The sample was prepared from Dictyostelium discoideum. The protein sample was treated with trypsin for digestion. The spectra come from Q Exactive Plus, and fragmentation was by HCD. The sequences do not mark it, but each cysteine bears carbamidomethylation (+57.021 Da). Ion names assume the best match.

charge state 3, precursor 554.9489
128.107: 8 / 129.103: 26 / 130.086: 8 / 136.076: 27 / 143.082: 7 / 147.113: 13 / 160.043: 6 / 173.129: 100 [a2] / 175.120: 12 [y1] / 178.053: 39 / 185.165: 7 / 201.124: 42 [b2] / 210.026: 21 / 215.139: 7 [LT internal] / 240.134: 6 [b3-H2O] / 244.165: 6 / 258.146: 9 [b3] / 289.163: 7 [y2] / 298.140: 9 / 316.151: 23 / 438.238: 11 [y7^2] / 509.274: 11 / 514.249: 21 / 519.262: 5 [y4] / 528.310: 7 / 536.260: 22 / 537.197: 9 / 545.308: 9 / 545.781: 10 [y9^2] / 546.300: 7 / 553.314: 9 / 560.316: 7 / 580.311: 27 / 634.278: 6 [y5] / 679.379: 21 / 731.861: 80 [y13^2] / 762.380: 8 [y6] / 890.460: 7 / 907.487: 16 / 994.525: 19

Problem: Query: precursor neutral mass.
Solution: The m/z less the proton mass (1.00728), all multiplied by 3, is 1661.825 Da.

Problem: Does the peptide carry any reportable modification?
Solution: The answer is no.

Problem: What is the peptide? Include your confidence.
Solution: SIGDSLTNLKDTENR
Confidence: near certain
Further peaks fit a co-eluting peptide: ISDLVAAYQK/2 at m/z 554.31, with 147.11 = y1, 316.15 = b3, 509.27 = y4, 580.31 = y5, 679.38 = y6, 907.49 = y8, 994.53 = y9